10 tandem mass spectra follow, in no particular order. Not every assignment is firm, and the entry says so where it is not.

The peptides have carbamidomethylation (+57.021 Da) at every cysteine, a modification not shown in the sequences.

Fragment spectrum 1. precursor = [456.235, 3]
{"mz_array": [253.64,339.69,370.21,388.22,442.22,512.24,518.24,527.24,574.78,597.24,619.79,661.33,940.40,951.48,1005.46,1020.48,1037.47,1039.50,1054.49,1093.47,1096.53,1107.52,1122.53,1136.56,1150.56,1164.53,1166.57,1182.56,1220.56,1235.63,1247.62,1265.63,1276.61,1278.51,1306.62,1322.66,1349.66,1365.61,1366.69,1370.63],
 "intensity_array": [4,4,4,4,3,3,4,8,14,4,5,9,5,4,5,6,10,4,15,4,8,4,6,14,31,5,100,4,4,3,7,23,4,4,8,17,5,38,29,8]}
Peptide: TVIIEQSWGSPK and a sodium ion in place of a proton (+21.982 Da), position not fixed by the fragments, 90%
Taxon: Homo sapiens
Neutral mass: 1365.683 Da
Ions assigned:
y10 1166.57
parent 1366.69
y11 1265.63
y10-H2O^2 574.78
y6 661.33
y9^2 527.24
y11-H2O 1247.62
y8 940.40
y4-H2O 370.21
b11 1220.56
y9-H2O^2 518.24
y4 388.22

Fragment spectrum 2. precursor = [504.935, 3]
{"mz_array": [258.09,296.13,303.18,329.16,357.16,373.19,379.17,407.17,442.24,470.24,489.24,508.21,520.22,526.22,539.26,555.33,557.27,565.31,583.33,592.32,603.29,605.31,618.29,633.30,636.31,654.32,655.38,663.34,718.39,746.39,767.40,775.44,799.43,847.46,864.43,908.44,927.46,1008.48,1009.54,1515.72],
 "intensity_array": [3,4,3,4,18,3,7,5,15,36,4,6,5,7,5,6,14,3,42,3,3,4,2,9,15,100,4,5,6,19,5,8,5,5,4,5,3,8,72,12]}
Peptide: PCVLIYIPDGHTK, 99%
Theoretical neutral mass: 1511.7806 Da
Bond coverage: 8 of 12
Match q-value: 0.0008
Taxon: Homo sapiens
Neutral mass: 1511.783 Da
Ions assigned:
y6 654.32
b5 583.33
b4 470.24
b6 746.39
b3 357.16
y4 442.24
y6-H2O 636.31
y5 557.27
int. PDGHT 508.21
a5 555.33
a6 718.39
int. PDGH 407.17
y7 767.40
y5-H2O 539.26
int. YIPD 489.24
a3 329.16
int. GHT 296.13
b2 258.09
int. CVL 373.19

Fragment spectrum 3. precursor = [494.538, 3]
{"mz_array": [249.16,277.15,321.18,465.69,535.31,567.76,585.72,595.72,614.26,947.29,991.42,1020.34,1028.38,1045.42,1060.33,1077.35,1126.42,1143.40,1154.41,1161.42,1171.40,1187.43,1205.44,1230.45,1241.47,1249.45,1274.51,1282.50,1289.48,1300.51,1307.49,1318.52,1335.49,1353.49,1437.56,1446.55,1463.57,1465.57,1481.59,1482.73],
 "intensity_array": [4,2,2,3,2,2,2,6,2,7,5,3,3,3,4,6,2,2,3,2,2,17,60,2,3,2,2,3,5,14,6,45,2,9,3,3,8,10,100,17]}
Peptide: YICDNQDTISSK plus a potassium ion in place of a proton (+37.956 Da), site not determined, 90%
Taxon: Bos taurus
Neutral mass: 1480.592 Da
Ions assigned:
parent 1481.59
y10 1205.44
y11 1318.52
y10-H2O 1187.43
y11-H2O 1300.51
b7 947.29
a11 1307.49
a2 249.16
y9 1045.42
y9-NH3 1028.38
y8^2 465.69
b9 1161.42
b9-H2O 1143.40
b11 1335.49
y5 535.31
y3 321.18
b10-H2O 1230.45
b2 277.15

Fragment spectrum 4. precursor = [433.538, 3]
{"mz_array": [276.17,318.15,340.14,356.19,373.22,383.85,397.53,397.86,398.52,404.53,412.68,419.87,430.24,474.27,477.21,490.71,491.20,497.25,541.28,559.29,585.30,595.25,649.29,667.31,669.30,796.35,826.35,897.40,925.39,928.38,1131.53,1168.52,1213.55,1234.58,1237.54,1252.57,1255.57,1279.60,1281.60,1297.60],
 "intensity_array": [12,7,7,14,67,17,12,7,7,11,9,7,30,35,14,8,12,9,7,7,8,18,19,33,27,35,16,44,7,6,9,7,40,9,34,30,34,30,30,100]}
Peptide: CYPGFQATPTR picked at isotope +1, 55%
Neutral mass: 1297.592 Da (M+1 peak)
Ions assigned:
parent 1297.60
y3 373.22
a8 897.40
y4 474.27
y3-NH3 356.19
y2 276.17
b8 925.39

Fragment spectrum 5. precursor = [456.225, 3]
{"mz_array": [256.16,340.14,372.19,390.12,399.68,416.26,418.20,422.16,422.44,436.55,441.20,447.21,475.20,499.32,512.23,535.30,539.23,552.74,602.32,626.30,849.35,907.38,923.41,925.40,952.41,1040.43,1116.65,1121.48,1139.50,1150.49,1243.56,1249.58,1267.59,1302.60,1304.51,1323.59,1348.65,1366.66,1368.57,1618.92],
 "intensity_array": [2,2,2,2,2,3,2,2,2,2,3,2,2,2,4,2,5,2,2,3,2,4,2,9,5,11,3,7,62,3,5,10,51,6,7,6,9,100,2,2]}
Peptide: VKVDEVGGEALGR + a calcium ion in place of two protons (+37.947 Da) (site open), 90%
Neutral mass: 1365.653 Da
Ions assigned:
parent 1366.66
y11 1139.50
y12 1267.59
y10 1040.43
y12-H2O 1249.58
y9 925.40
y11-H2O 1121.48
y9-H2O 907.38
y4 416.26
y6 602.32

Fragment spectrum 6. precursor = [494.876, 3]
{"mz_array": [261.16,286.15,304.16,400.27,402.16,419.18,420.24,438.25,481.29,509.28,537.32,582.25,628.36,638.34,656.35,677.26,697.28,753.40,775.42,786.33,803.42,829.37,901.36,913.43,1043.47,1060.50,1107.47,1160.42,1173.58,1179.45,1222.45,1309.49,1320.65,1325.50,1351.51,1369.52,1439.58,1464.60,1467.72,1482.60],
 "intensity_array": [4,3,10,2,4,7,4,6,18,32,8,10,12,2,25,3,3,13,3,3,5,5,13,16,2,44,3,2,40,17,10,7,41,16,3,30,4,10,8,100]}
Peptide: IFTSIGEDYDER with a potassium ion in place of a proton (+37.956 Da) (unlocalised), 90%
Taxon: Homo sapiens
Neutral mass: 1481.606 Da
Ions assigned:
parent 1482.60
y11 1369.52
b10 1179.45
b8 901.36
y4 582.25
y2 304.16
y10 1222.45
y3 419.18
y3-NH3 402.16
b2 261.16
y2-H2O 286.15
b7 786.33
y5 697.28
y11-H2O 1351.51

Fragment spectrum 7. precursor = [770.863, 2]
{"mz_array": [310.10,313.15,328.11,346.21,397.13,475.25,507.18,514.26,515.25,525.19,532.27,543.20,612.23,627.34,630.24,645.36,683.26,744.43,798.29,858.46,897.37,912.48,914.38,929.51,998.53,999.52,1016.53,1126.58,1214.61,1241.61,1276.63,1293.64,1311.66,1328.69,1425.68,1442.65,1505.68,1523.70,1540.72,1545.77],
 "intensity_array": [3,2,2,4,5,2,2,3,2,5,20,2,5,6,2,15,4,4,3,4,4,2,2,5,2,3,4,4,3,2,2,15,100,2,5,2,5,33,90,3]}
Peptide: DD[Dehydrated]PSQSANVLGEAQK, 45% / D[Dehydrated]DPSQSANVLGEAQK, 25% / DDPS[Dehydrated]QSANVLGEAQK, 15%
Positional isomers that this scan does not fully resolve.
Taxon: Staphylococcus aureus
Neutral mass: 1539.711 Da
Ions assigned, taking the likeliest candidate:
y13-NH3 1311.66
parent 1540.72
y5 532.27
y6 645.36
y6-H2O 627.34
b6 612.23
y14 1425.68
b5 525.19
y9 929.51
b4 397.13
y10 1016.53
y7 744.43
y3 346.21
y11-H2O 1126.58
b7 683.26
y8 858.46
y5-H2O 514.26
y12-NH3 1214.61
y10-NH3 999.52
b3 310.10
int. PSQ 313.15
y13 1328.69
y9-NH3 912.48
b5-H2O 507.18
y5-NH3 515.25
y4 475.25
y10-H2O 998.53

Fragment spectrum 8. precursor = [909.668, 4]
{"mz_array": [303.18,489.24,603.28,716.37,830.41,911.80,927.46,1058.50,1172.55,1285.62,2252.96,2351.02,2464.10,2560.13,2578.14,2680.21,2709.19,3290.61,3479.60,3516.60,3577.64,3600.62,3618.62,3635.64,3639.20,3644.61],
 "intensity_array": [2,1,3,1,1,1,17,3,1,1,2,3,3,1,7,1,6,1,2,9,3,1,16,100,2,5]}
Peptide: DGKALGALVDNCAPGLCPDWEAWDPNQPVENAR, 25%
Neutral mass: 3634.643 Da
Ions assigned:
parent 3635.64
y8 927.46
b25 2709.19
y20 2351.02
b13 1285.62
y4 489.24

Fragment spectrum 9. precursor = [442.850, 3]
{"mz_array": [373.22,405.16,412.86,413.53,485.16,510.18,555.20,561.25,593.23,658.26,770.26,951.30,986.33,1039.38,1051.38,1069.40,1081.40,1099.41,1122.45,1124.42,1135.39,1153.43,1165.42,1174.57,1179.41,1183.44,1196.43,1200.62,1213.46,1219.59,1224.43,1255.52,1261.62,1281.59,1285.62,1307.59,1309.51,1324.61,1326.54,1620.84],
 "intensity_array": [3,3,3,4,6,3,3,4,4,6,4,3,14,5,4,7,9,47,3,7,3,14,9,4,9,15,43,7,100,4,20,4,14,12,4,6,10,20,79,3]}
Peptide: none found
Neutral mass: 1325.528 Da

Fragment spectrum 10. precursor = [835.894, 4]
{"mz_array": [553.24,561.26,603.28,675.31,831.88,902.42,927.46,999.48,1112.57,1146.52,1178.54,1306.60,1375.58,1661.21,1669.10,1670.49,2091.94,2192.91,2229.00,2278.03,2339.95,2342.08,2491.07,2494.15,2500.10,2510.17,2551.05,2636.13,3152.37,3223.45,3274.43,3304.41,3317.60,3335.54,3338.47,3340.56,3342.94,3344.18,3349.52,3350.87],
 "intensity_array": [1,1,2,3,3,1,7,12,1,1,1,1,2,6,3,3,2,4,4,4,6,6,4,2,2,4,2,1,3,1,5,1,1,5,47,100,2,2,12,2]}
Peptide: ADNKFNKEQQNAFYEILHLPNLNEEQR plus a calcium ion in place of two protons (+37.947 Da), site not determined, 40%
Neutral mass: 3339.547 Da
Ions assigned:
parent 3340.56
y8 999.48
b19 2342.08
b18 2229.00
y5 675.31
b17 2091.94
y9 1112.57
y4 561.26
y7 902.42

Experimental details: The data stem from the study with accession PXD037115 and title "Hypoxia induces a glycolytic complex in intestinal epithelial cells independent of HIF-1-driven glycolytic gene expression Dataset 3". Sample species: Homo sapiens. The study asks how hypoxia promotes glycolysis beyond HIF-1-driven transcription of glycolytic enzymes. Rate-limiting glycolytic enzymes were immunoprecipitated from Caco-2 intestinal epithelial cells kept in normoxia or hypoxia (1% O2), and their interactomes were analysed by mass spectrometry. The sample was digested using trypsin. The experiment used Q Exactive as its mass spectrometer. These are deconvoluted peaks, so an ion of higher charge, the precursor included, can appear at its 1+ m/z.